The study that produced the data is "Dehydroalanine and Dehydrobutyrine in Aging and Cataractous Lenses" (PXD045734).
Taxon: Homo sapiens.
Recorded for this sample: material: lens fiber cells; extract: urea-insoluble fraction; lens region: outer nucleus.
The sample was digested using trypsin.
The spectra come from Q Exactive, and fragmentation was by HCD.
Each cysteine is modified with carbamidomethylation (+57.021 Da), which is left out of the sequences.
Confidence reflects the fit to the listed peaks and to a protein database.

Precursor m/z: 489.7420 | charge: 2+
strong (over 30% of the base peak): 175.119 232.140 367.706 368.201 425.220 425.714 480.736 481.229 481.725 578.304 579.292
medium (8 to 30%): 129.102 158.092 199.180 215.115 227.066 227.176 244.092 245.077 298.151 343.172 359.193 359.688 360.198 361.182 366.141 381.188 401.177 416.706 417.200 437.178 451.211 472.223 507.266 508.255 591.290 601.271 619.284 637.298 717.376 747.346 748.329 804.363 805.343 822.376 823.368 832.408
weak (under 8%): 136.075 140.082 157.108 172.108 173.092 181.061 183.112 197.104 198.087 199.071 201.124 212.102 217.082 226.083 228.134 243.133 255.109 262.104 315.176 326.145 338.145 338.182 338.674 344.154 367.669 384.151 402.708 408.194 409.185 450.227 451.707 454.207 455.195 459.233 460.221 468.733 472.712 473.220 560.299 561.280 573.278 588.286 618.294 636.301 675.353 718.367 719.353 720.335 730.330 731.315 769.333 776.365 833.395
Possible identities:
- EDRAFQGR (almost certain, 99%)
Modified residues: none
Precursor mass error: +1.6 ppm
Share of listed intensity explained: 54%
Backbone bonds with an ion: 7 of 7
Precursor neutral mass: 977.469 Da
Stretches of unproven order: none
Peaks accounted for: 175.119: y1, 232.140: y2, 360.198: y3, 507.266: y4, 578.304: y5, 367.706: y6^2+, 425.220: y7^2+, 245.077: b2, 401.177: b3, 619.284: b5, 747.346: b6, 804.363: b7, 157.108: y1-H2O, 158.092: y1-NH3, 215.115: y2-NH3, 343.172: y3-NH3, 561.280: y5-NH3, 717.376: y6-NH3, 359.193: y6-NH3^2+, 832.408: y7-NH3, 416.706: y7-NH3^2+, 227.066: b2-H2O, 384.151: b3-NH3, 454.207: b4-H2O, 601.271: b5-H2O, 217.082: a2, 591.290: a5, 776.365: a7, 480.736: precursor-H2O^2+, 481.229: precursor-NH3^2+